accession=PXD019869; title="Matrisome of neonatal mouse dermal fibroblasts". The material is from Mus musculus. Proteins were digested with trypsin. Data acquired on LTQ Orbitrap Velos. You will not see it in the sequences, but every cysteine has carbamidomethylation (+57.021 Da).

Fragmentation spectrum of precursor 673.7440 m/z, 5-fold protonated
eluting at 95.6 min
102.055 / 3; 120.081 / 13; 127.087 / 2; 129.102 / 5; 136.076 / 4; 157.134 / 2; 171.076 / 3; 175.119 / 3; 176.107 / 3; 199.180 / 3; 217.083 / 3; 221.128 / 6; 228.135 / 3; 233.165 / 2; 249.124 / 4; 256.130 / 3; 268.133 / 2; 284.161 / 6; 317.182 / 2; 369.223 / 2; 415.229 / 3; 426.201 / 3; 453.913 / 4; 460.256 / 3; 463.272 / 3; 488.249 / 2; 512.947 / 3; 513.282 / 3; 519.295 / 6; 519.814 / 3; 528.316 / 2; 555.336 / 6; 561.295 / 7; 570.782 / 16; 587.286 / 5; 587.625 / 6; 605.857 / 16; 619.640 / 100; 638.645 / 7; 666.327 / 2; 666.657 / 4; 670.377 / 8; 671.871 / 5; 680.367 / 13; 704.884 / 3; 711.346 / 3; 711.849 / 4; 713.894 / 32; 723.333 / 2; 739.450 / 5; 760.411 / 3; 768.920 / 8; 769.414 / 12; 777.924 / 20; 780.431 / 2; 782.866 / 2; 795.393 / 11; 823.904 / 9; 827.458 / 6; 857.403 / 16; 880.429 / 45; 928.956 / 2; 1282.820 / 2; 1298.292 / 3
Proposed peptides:
  FTTDLDSPREFTATEVQSETALLTWRPPR (90%)
Modified residues: none
Theoretical neutral mass: 3363.6735 Da
Precursor mass error: +3.0 ppm
Matched intensity: 31%
Protein's organism: Mus musculus
Ions assigned:
102.06,immonium E
120.08,immonium F
175.12,y1
221.13,a2
249.12,b2
369.22,y3
463.27,y7(2+)
519.81,y8(2+)
555.34,y9(2+)
605.86,y10(2+)
670.38,y11(2+)
704.88,y12-H2O(2+)
713.89,y12(2+)
768.92,y13-H2O(2+)
769.41,y13-NH3(2+)
777.92,y13(2+)
782.87,b14-H2O(2+)
827.46,y14(2+)